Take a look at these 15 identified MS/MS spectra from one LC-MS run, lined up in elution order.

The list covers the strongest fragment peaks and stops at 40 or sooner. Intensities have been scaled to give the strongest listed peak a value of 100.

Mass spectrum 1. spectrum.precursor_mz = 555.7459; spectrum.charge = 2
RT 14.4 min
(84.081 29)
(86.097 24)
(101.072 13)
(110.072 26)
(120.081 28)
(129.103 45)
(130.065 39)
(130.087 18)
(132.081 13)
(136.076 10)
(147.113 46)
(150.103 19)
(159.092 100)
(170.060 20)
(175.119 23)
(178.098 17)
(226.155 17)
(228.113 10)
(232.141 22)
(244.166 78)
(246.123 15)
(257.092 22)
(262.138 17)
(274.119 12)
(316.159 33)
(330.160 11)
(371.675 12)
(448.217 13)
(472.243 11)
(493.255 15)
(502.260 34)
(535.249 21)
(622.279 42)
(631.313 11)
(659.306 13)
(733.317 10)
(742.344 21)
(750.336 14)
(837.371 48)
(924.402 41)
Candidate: WSSQSSSEGR (prob. 0.99)
Bond coverage: 8 of 9
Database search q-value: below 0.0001
Species: Caenorhabditis elegans
Identified fragments:
(84.081 29) [?]
(86.097 24) [?]
(101.072 13) [imm(Q)]
(110.072 26) [?]
(120.081 28) [?]
(129.103 45) [?]
(130.065 39) [?]
(130.087 18) [?]
(132.081 13) [?]
(136.076 10) [?]
(147.113 46) [?]
(150.103 19) [?]
(159.092 100) [imm(W)]
(170.060 20) [?]
(175.119 23) [y(1)+]
(178.098 17) [?]
(226.155 17) [?]
(228.113 10) [?]
(232.141 22) [y(2)+]
(244.166 78) [?]
(246.123 15) [a(2)+]
(257.092 22) [?]
(262.138 17) [?]
(274.119 12) [b(2)+]
(316.159 33) [?]
(330.160 11) [?]
(371.675 12) [?]
(448.217 13) [y(4)+]
(472.243 11) [?]
(493.255 15) [?]
(502.260 34) [?]
(535.249 21) [y(5)+]
(622.279 42) [y(6)+]
(631.313 11) [?]
(659.306 13) [?]
(733.317 10) [y(7)-NH3+]
(742.344 21) [?]
(750.336 14) [y(7)+]
(837.371 48) [y(8)+]
(924.402 41) [y(9)+]

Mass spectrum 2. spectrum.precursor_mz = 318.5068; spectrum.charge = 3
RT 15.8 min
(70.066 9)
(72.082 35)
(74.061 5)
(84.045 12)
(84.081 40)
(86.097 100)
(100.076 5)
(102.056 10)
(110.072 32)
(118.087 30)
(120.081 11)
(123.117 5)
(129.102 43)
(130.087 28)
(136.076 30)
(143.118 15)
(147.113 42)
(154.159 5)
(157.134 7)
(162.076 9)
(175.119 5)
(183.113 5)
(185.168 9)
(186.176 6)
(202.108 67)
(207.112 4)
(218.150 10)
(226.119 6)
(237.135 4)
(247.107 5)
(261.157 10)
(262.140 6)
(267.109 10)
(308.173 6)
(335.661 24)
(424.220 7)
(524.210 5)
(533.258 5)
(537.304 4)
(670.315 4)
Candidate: LAVHEAADK (prob. 0.99)
Bond coverage: 4 of 8
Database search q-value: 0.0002
Species: Caenorhabditis elegans
Identified fragments:
(70.066 9) [?]
(72.082 35) [imm(V)]
(74.061 5) [y(1)++]
(84.045 12) [imm(E-H2O)]
(84.081 40) [imm(K-NH3)]
(86.097 100) [imm(L/I)]
(100.076 5) [?]
(102.056 10) [imm(E)]
(110.072 32) [imm(H)]
(118.087 30) [?]
(120.081 11) [?]
(123.117 5) [?]
(129.102 43) [y(1)-H2O+]
(130.087 28) [y(1)-NH3+]
(136.076 30) [?]
(143.118 15) [?]
(147.113 42) [y(1)+]
(154.159 5) [?]
(157.134 7) [a(2)+]
(162.076 9) [?]
(175.119 5) [?]
(183.113 5) [?]
(185.168 9) [?]
(186.176 6) [?]
(202.108 67) [?]
(207.112 4) [?]
(218.150 10) [?]
(226.119 6) [?]
(237.135 4) [internal VH]
(247.107 5) [?]
(261.157 10) [?]
(262.140 6) [y(2)+]
(267.109 10) [internal HE]
(308.173 6) [internal AVH]
(335.661 24) [y(6)++]
(424.220 7) [?]
(524.210 5) [?]
(533.258 5) [y(5)+]
(537.304 4) [?]
(670.315 4) [y(6)+]

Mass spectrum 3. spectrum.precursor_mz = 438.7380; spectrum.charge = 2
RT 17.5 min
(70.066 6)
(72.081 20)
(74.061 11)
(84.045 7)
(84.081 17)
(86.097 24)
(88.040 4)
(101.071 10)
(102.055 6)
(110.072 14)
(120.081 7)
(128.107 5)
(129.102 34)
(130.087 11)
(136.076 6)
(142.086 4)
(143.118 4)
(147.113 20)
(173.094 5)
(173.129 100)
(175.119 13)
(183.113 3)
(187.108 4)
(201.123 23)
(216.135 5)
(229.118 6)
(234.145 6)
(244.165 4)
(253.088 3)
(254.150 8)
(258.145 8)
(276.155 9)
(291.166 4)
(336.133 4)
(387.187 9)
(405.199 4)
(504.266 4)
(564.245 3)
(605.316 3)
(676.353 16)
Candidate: TVATVEEK (prob. 0.99)
Bond coverage: 6 of 7
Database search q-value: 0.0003
Species: Caenorhabditis elegans
Identified fragments:
(70.066 6) [?]
(72.081 20) [imm(V)]
(74.061 11) [a(1)+]
(84.045 7) [imm(E-H2O)]
(84.081 17) [imm(K-NH3)]
(86.097 24) [?]
(88.040 4) [?]
(101.071 10) [?]
(102.055 6) [imm(E)]
(110.072 14) [?]
(120.081 7) [?]
(128.107 5) [?]
(129.102 34) [y(1)-H2O+]
(130.087 11) [y(1)-NH3+]
(136.076 6) [?]
(142.086 4) [?]
(143.118 4) [?]
(147.113 20) [y(1)+]
(173.094 5) [internal AT]
(173.129 100) [a(2)+]
(175.119 13) [?]
(183.113 3) [b(2)-H2O+]
(187.108 4) [?]
(201.123 23) [b(2)+]
(216.135 5) [?]
(229.118 6) [internal VE]
(234.145 6) [?]
(244.165 4) [a(3)+]
(253.088 3) [?]
(254.150 8) [b(3)-H2O+]
(258.145 8) [y(2)-H2O+]
(276.155 9) [y(2)+]
(291.166 4) [?]
(336.133 4) [?]
(387.187 9) [y(3)-H2O+]
(405.199 4) [y(3)+]
(504.266 4) [y(4)+]
(564.245 3) [?]
(605.316 3) [y(5)+]
(676.353 16) [y(6)+]

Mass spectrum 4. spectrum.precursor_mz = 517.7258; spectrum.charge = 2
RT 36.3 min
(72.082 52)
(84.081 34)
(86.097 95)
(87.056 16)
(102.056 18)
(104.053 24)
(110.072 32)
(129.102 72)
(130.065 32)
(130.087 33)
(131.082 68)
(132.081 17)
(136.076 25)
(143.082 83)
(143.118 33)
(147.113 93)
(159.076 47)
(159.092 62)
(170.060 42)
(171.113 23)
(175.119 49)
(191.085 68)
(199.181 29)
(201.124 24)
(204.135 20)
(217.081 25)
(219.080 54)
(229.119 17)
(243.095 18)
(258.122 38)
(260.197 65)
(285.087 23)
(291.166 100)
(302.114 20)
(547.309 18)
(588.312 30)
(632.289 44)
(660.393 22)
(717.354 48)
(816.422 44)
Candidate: WDTPGDSEK (prob. 0.90)
Bond coverage: 3 of 8
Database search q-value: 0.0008
Species: Caenorhabditis elegans
Identified fragments:
(72.082 52) [?]
(84.081 34) [imm(K-NH3)]
(86.097 95) [?]
(87.056 16) [?]
(102.056 18) [imm(E)]
(104.053 24) [?]
(110.072 32) [?]
(129.102 72) [y(1)-H2O+]
(130.065 32) [?]
(130.087 33) [y(1)-NH3+]
(131.082 68) [?]
(132.081 17) [?]
(136.076 25) [?]
(143.082 83) [?]
(143.118 33) [?]
(147.113 93) [y(1)+]
(159.076 47) [?]
(159.092 62) [imm(W)]
(170.060 42) [?]
(171.113 23) [?]
(175.119 49) [?]
(191.085 68) [?]
(199.181 29) [?]
(201.124 24) [?]
(204.135 20) [?]
(217.081 25) [?]
(219.080 54) [?]
(229.119 17) [?]
(243.095 18) [?]
(258.122 38) [?]
(260.197 65) [?]
(285.087 23) [?]
(291.166 100) [?]
(302.114 20) [b(2)+]
(547.309 18) [?]
(588.312 30) [?]
(632.289 44) [y(6)+]
(660.393 22) [?]
(717.354 48) [?]
(816.422 44) [?]

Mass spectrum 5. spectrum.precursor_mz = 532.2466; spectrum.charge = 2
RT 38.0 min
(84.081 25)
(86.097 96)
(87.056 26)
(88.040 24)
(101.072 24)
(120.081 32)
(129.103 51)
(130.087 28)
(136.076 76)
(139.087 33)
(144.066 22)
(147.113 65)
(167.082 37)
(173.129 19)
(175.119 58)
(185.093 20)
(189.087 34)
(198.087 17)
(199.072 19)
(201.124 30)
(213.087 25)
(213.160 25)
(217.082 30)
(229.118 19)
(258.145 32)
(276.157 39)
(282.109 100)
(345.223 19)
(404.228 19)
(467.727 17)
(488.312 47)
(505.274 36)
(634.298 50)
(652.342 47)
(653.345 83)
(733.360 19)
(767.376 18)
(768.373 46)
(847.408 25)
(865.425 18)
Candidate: DTNVC(cam)EGIR (prob. 0.99)
Bond coverage: 5 of 8
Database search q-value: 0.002
Species: Caenorhabditis elegans
Identified fragments:
(84.081 25) [?]
(86.097 96) [imm(L/I)]
(87.056 26) [imm(N)]
(88.040 24) [a(1)+]
(101.072 24) [?]
(120.081 32) [?]
(129.103 51) [?]
(130.087 28) [?]
(136.076 76) [?]
(139.087 33) [?]
(144.066 22) [?]
(147.113 65) [?]
(167.082 37) [?]
(173.129 19) [?]
(175.119 58) [y(1)+]
(185.093 20) [?]
(189.087 34) [a(2)+]
(198.087 17) [?]
(199.072 19) [b(2)-H2O+]
(201.124 30) [?]
(213.087 25) [?]
(213.160 25) [?]
(217.082 30) [b(2)+]
(229.118 19) [?]
(258.145 32) [?]
(276.157 39) [?]
(282.109 100) [?]
(345.223 19) [y(3)+]
(404.228 19) [?]
(467.727 17) [?]
(488.312 47) [?]
(505.274 36) [?]
(634.298 50) [y(5)+]
(652.342 47) [?]
(653.345 83) [?]
(733.360 19) [y(6)+]
(767.376 18) [?]
(768.373 46) [?]
(847.408 25) [y(7)+]
(865.425 18) [?]

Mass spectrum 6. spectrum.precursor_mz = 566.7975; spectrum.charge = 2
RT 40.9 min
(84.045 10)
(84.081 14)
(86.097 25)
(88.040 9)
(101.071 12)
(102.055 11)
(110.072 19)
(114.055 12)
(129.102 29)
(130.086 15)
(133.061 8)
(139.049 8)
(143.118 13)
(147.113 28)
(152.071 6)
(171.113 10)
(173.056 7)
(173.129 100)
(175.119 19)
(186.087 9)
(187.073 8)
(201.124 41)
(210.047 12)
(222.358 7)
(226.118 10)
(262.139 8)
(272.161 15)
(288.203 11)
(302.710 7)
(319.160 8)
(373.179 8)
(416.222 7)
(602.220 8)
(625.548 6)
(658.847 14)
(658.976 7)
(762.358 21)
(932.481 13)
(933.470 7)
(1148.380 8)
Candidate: TVAVSNGIEDK (prob. 0.99)
Bond coverage: 5 of 10
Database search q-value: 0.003
Species: Caenorhabditis elegans
Identified fragments:
(84.045 10) [imm(E-H2O)]
(84.081 14) [imm(K-NH3)]
(86.097 25) [imm(L/I)]
(88.040 9) [imm(D)]
(101.071 12) [?]
(102.055 11) [imm(E)]
(110.072 19) [?]
(114.055 12) [?]
(129.102 29) [y(1)-H2O+]
(130.086 15) [y(1)-NH3+]
(133.061 8) [?]
(139.049 8) [?]
(143.118 13) [internal VA-CO]
(147.113 28) [y(1)+]
(152.071 6) [?]
(171.113 10) [internal VA]
(173.056 7) [?]
(173.129 100) [a(2)+]
(175.119 19) [?]
(186.087 9) [?]
(187.073 8) [?]
(201.124 41) [b(2)+]
(210.047 12) [?]
(222.358 7) [?]
(226.118 10) [?]
(262.139 8) [y(2)+]
(272.161 15) [b(3)+]
(288.203 11) [?]
(302.710 7) [?]
(319.160 8) [?]
(373.179 8) [y(3)-H2O+]
(416.222 7) [?]
(602.220 8) [?]
(625.548 6) [?]
(658.847 14) [?]
(658.976 7) [?]
(762.358 21) [y(7)+]
(932.481 13) [y(9)+]
(933.470 7) [?]
(1148.380 8) [?]

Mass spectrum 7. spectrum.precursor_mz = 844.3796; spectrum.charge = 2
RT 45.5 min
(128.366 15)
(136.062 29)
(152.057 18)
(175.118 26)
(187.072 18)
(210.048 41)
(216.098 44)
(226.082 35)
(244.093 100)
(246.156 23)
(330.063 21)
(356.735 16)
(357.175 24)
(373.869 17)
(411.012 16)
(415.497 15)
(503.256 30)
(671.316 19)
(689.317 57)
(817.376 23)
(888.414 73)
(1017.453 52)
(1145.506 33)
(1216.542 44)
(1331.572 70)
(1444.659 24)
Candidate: NELDAQEAQGEAGEAR (prob. 0.99)
Bond coverage: 11 of 15
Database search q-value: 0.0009
Species: Caenorhabditis elegans
Identified fragments:
(128.366 15) [?]
(136.062 29) [?]
(152.057 18) [?]
(175.118 26) [y(1)+]
(187.072 18) [internal DA]
(210.048 41) [?]
(216.098 44) [a(2)+]
(226.082 35) [b(2)-H2O+]
(244.093 100) [b(2)+]
(246.156 23) [y(2)+]
(330.063 21) [?]
(356.735 16) [?]
(357.175 24) [b(3)+]
(373.869 17) [?]
(411.012 16) [?]
(415.497 15) [?]
(503.256 30) [y(5)+]
(671.316 19) [?]
(689.317 57) [y(7)+]
(817.376 23) [y(8)+]
(888.414 73) [y(9)+]
(1017.453 52) [y(10)+]
(1145.506 33) [y(11)+]
(1216.542 44) [y(12)+]
(1331.572 70) [y(13)+]
(1444.659 24) [y(14)+]

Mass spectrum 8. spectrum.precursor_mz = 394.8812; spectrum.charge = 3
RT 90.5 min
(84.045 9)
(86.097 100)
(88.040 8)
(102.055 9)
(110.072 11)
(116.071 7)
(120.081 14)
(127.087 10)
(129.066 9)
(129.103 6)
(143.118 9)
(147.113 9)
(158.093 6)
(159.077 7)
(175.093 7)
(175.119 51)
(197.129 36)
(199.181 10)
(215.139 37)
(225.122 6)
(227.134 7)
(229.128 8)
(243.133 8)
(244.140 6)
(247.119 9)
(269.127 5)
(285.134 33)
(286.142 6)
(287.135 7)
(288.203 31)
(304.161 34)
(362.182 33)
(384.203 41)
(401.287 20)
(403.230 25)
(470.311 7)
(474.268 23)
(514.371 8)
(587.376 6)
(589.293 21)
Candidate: FHVPLDAVER (prob. 0.99)
Bond coverage: 7 of 9
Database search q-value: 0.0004
Species: Caenorhabditis elegans
Identified fragments:
(84.045 9) [imm(E-H2O)]
(86.097 100) [imm(L/I)]
(88.040 8) [imm(D)]
(102.055 9) [imm(E)]
(110.072 11) [imm(H)]
(116.071 7) [?]
(120.081 14) [imm(F)]
(127.087 10) [?]
(129.066 9) [?]
(129.103 6) [?]
(143.118 9) [?]
(147.113 9) [?]
(158.093 6) [y(1)-NH3+]
(159.077 7) [?]
(175.093 7) [?]
(175.119 51) [y(1)+]
(197.129 36) [internal VP]
(199.181 10) [?]
(215.139 37) [?]
(225.122 6) [?]
(227.134 7) [?]
(229.128 8) [?]
(243.133 8) [?]
(244.140 6) [?]
(247.119 9) [?]
(269.127 5) [?]
(285.134 33) [b(2)+]
(286.142 6) [y(5)-H2O++]
(287.135 7) [y(2)-NH3+]
(288.203 31) [?]
(304.161 34) [y(2)+]
(362.182 33) [?]
(384.203 41) [b(3)+]
(401.287 20) [?]
(403.230 25) [y(3)+]
(470.311 7) [?]
(474.268 23) [y(4)+]
(514.371 8) [?]
(587.376 6) [?]
(589.293 21) [y(5)+]

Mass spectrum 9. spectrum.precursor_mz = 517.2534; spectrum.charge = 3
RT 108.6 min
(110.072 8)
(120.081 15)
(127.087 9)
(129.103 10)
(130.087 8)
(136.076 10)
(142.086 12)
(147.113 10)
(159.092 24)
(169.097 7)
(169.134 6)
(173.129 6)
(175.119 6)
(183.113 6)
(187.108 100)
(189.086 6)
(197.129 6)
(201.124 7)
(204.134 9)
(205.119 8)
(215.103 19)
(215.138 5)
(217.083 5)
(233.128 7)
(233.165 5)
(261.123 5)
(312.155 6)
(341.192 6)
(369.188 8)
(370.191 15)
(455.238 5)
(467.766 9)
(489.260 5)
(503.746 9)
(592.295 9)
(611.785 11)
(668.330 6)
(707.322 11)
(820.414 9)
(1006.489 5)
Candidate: DVLSEWLDHNHGK (prob. 0.99)
Bond coverage: 10 of 12
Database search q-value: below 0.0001
Species: Caenorhabditis elegans
Identified fragments:
(110.072 8) [imm(H)]
(120.081 15) [?]
(127.087 9) [?]
(129.103 10) [y(1)-H2O+]
(130.087 8) [y(1)-NH3+]
(136.076 10) [?]
(142.086 12) [?]
(147.113 10) [y(1)+]
(159.092 24) [imm(W)]
(169.097 7) [?]
(169.134 6) [?]
(173.129 6) [internal LS-CO]
(175.119 6) [?]
(183.113 6) [internal LS-H2O]
(187.108 100) [a(2)+]
(189.086 6) [internal SE-CO]
(197.129 6) [?]
(201.124 7) [internal LS]
(204.134 9) [y(2)+]
(205.119 8) [?]
(215.103 19) [b(2)+]
(215.138 5) [?]
(217.083 5) [internal SE]
(233.128 7) [?]
(233.165 5) [?]
(261.123 5) [?]
(312.155 6) [?]
(341.192 6) [y(3)+]
(369.188 8) [?]
(370.191 15) [?]
(455.238 5) [y(4)+]
(467.766 9) [?]
(489.260 5) [?]
(503.746 9) [y(8)++]
(592.295 9) [y(5)+]
(611.785 11) [y(10)++]
(668.330 6) [y(11)++]
(707.322 11) [y(6)+]
(820.414 9) [y(7)+]
(1006.489 5) [y(8)+]

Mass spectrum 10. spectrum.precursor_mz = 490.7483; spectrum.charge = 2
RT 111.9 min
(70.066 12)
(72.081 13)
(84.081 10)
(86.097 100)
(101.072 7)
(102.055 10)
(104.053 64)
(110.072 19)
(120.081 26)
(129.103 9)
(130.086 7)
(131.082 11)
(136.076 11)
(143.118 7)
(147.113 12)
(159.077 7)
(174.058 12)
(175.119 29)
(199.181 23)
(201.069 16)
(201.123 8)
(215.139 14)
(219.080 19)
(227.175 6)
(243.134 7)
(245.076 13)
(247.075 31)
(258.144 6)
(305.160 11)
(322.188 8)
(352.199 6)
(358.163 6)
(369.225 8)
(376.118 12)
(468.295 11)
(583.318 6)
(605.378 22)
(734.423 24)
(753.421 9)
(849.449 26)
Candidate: MDELGLFR (prob. 0.99)
Bond coverage: 5 of 7
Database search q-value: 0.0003
Identified fragments:
(70.066 12) [?]
(72.081 13) [?]
(84.081 10) [?]
(86.097 100) [imm(L/I)]
(101.072 7) [?]
(102.055 10) [imm(E)]
(104.053 64) [imm(M)]
(110.072 19) [?]
(120.081 26) [imm(F)]
(129.103 9) [?]
(130.086 7) [?]
(131.082 11) [?]
(136.076 11) [?]
(143.118 7) [?]
(147.113 12) [?]
(159.077 7) [?]
(174.058 12) [?]
(175.119 29) [y(1)+]
(199.181 23) [?]
(201.069 16) [?]
(201.123 8) [?]
(215.139 14) [internal EL-CO]
(219.080 19) [a(2)+]
(227.175 6) [?]
(243.134 7) [internal EL]
(245.076 13) [internal DE]
(247.075 31) [b(2)+]
(258.144 6) [?]
(305.160 11) [y(2)-NH3+]
(322.188 8) [y(2)+]
(352.199 6) [?]
(358.163 6) [internal DEL]
(369.225 8) [?]
(376.118 12) [b(3)+]
(468.295 11) [?]
(583.318 6) [?]
(605.378 22) [y(5)+]
(734.423 24) [y(6)+]
(753.421 9) [?]
(849.449 26) [y(7)+]

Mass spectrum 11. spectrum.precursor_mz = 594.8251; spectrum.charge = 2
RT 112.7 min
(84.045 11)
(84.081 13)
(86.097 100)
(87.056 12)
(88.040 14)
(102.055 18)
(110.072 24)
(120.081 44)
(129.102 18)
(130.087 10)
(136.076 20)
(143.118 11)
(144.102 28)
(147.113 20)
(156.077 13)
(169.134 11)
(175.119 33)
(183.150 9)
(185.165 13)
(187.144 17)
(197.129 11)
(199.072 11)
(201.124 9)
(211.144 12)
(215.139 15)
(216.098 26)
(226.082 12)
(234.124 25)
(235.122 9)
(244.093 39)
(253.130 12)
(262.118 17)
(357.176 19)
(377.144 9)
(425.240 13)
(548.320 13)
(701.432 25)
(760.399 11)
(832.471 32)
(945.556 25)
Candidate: NELMNSVLLR (prob. 0.90)
Bond coverage: 4 of 9
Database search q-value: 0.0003
Species: Caenorhabditis elegans
Identified fragments:
(84.045 11) [imm(E-H2O)]
(84.081 13) [?]
(86.097 100) [imm(L/I)]
(87.056 12) [a(1)+]
(88.040 14) [?]
(102.055 18) [imm(E)]
(110.072 24) [?]
(120.081 44) [?]
(129.102 18) [?]
(130.087 10) [?]
(136.076 20) [?]
(143.118 11) [?]
(144.102 28) [?]
(147.113 20) [?]
(156.077 13) [?]
(169.134 11) [?]
(175.119 33) [y(1)+]
(183.150 9) [?]
(185.165 13) [?]
(187.144 17) [?]
(197.129 11) [?]
(199.072 11) [?]
(201.124 9) [?]
(211.144 12) [?]
(215.139 15) [?]
(216.098 26) [a(2)+]
(226.082 12) [b(2)-H2O+]
(234.124 25) [?]
(235.122 9) [?]
(244.093 39) [b(2)+]
(253.130 12) [?]
(262.118 17) [?]
(357.176 19) [b(3)+]
(377.144 9) [?]
(425.240 13) [?]
(548.320 13) [?]
(701.432 25) [y(6)+]
(760.399 11) [?]
(832.471 32) [y(7)+]
(945.556 25) [y(8)+]

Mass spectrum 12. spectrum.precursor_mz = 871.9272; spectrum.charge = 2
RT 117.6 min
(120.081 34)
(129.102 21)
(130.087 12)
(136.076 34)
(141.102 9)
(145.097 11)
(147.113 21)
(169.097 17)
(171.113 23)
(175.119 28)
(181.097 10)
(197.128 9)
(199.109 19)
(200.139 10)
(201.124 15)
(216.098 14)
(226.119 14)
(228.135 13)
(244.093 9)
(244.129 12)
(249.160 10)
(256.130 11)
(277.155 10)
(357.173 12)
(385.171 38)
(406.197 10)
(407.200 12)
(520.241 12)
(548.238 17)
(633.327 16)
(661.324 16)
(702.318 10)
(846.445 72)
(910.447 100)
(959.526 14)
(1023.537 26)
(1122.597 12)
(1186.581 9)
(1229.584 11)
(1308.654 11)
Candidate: TAPTGEYLPSGSFM(ox)IR (prob. 0.90)
Bond coverage: 4 of 15
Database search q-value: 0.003
Species: Caenorhabditis elegans
Identified fragments:
(120.081 34) [imm(F)]
(129.102 21) [?]
(130.087 12) [?]
(136.076 34) [imm(Y)]
(141.102 9) [?]
(145.097 11) [a(2)+]
(147.113 21) [?]
(169.097 17) [?]
(171.113 23) [?]
(175.119 28) [y(1)+]
(181.097 10) [?]
(197.128 9) [?]
(199.109 19) [?]
(200.139 10) [?]
(201.124 15) [?]
(216.098 14) [?]
(226.119 14) [?]
(228.135 13) [?]
(244.093 9) [?]
(244.129 12) [?]
(249.160 10) [?]
(256.130 11) [internal PTG]
(277.155 10) [?]
(357.173 12) [?]
(385.171 38) [internal PTGE]
(406.197 10) [internal EYL]
(407.200 12) [?]
(520.241 12) [?]
(548.238 17) [internal PTGEY]
(633.327 16) [?]
(661.324 16) [?]
(702.318 10) [b(7)-H2O+]
(846.445 72) [y(8)-CH4SO+]
(910.447 100) [y(8)+]
(959.526 14) [y(9)-CH4SO+]
(1023.537 26) [y(9)+]
(1122.597 12) [y(10)-CH4SO+]
(1186.581 9) [y(10)+]
(1229.584 11) [?]
(1308.654 11) [y(12)-CH4SO+]

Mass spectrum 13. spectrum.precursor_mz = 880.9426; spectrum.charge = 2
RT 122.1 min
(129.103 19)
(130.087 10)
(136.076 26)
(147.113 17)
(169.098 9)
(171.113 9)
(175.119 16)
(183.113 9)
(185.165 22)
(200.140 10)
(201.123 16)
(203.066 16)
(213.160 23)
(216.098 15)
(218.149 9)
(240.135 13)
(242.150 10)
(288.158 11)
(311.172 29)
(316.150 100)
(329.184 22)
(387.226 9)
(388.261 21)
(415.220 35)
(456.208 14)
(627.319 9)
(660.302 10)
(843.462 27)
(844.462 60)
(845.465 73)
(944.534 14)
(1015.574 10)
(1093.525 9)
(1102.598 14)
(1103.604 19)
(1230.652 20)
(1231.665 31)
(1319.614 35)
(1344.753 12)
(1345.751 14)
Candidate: ISQLPEGGIDDDFIGGK (prob. 0.90)
Bond coverage: 5 of 16
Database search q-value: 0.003
Species: Caenorhabditis elegans
Identified fragments:
(129.103 19) [y(1)-H2O+]
(130.087 10) [y(1)-NH3+]
(136.076 26) [?]
(147.113 17) [y(1)+]
(169.098 9) [?]
(171.113 9) [?]
(175.119 16) [?]
(183.113 9) [b(2)-H2O+]
(185.165 22) [?]
(200.140 10) [?]
(201.123 16) [b(2)+]
(203.066 16) [?]
(213.160 23) [?]
(216.098 15) [?]
(218.149 9) [?]
(240.135 13) [?]
(242.150 10) [?]
(288.158 11) [?]
(311.172 29) [b(3)-H2O+]
(316.150 100) [?]
(329.184 22) [b(3)+]
(387.226 9) [?]
(388.261 21) [?]
(415.220 35) [?]
(456.208 14) [?]
(627.319 9) [?]
(660.302 10) [y(13)++]
(843.462 27) [?]
(844.462 60) [?]
(845.465 73) [?]
(944.534 14) [?]
(1015.574 10) [?]
(1093.525 9) [y(11)+]
(1102.598 14) [?]
(1103.604 19) [?]
(1230.652 20) [?]
(1231.665 31) [?]
(1319.614 35) [y(13)+]
(1344.753 12) [?]
(1345.751 14) [?]

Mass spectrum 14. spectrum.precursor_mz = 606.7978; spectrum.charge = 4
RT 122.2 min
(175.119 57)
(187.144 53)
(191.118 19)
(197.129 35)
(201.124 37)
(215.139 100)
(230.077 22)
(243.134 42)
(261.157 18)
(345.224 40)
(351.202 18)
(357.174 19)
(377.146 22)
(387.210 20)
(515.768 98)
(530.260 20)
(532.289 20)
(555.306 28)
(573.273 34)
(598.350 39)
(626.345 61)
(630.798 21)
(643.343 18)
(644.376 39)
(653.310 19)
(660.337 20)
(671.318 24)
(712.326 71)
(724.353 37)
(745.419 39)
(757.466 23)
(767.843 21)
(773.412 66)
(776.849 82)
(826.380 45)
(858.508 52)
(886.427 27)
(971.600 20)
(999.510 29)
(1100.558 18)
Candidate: RPPGFAFVEYDDVRDAEDAVR (prob. 0.99)
Bond coverage: 12 of 20
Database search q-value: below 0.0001
Species: Caenorhabditis elegans
Identified fragments:
(175.119 57) [y(1)+]
(187.144 53) [?]
(191.118 19) [?]
(197.129 35) [?]
(201.124 37) [?]
(215.139 100) [?]
(230.077 22) [?]
(243.134 42) [?]
(261.157 18) [?]
(345.224 40) [y(3)+]
(351.202 18) [?]
(357.174 19) [?]
(377.146 22) [?]
(387.210 20) [b(7)++]
(515.768 98) [y(9)++]
(530.260 20) [?]
(532.289 20) [?]
(555.306 28) [b(5)+]
(573.273 34) [y(10)++]
(598.350 39) [a(6)+]
(626.345 61) [b(6)+]
(630.798 21) [y(11)++]
(643.343 18) [?]
(644.376 39) [?]
(653.310 19) [?]
(660.337 20) [y(6)+]
(671.318 24) [?]
(712.326 71) [y(12)++]
(724.353 37) [y(19)+++]
(745.419 39) [a(7)+]
(757.466 23) [?]
(767.843 21) [y(13)-H2O++]
(773.412 66) [b(7)+]
(776.849 82) [y(13)++]
(826.380 45) [y(14)++]
(858.508 52) [?]
(886.427 27) [?]
(971.600 20) [?]
(999.510 29) [?]
(1100.558 18) [?]

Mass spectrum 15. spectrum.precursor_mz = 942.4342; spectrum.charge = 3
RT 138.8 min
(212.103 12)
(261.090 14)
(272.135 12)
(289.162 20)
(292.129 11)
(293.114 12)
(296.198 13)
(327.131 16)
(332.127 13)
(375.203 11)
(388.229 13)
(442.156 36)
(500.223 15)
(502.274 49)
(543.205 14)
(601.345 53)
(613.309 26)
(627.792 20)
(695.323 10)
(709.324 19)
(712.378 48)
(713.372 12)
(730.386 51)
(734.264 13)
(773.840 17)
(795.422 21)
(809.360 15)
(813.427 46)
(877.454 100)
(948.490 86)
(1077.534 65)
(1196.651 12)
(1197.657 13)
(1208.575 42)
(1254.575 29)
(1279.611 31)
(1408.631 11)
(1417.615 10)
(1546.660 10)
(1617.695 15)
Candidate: YQAHLVTPNDDYEAMEAFEVNVNR (prob. 0.99)
Bond coverage: 17 of 23
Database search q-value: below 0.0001
Species: Caenorhabditis elegans
Identified fragments:
(212.103 12) [internal PN]
(261.090 14) [internal ME]
(272.135 12) [y(2)-NH3+]
(289.162 20) [y(2)+]
(292.129 11) [b(2)+]
(293.114 12) [internal YE]
(296.198 13) [?]
(327.131 16) [internal PND]
(332.127 13) [internal EAM]
(375.203 11) [?]
(388.229 13) [y(3)+]
(442.156 36) [internal PNDD]
(500.223 15) [b(4)+]
(502.274 49) [y(4)+]
(543.205 14) [?]
(601.345 53) [y(5)+]
(613.309 26) [b(5)+]
(627.792 20) [b(11)++]
(695.323 10) [?]
(709.324 19) [b(12)++]
(712.378 48) [b(6)+]
(713.372 12) [?]
(730.386 51) [y(6)+]
(734.264 13) [internal PNDDYE]
(773.840 17) [b(13)++]
(795.422 21) [b(7)-H2O+]
(809.360 15) [b(14)++]
(813.427 46) [b(7)+]
(877.454 100) [y(7)+]
(948.490 86) [y(8)+]
(1077.534 65) [y(9)+]
(1196.651 12) [?]
(1197.657 13) [?]
(1208.575 42) [y(10)+]
(1254.575 29) [b(11)+]
(1279.611 31) [y(11)+]
(1408.631 11) [?]
(1417.615 10) [?]
(1546.660 10) [?]
(1617.695 15) [?]

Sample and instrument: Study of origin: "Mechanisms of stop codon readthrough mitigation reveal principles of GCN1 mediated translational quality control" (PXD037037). Organisms in this study: Caenorhabditis elegans and Homo sapiens. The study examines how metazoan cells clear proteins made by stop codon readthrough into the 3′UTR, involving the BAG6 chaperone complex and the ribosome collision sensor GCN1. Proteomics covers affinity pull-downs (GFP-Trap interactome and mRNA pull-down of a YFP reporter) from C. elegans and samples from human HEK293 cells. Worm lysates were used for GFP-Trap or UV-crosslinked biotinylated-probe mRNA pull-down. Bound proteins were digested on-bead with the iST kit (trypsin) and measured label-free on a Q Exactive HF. Protein cleavage by trypsin. The fragmentation method was HCD, and the measurements were made on Q Exactive HF.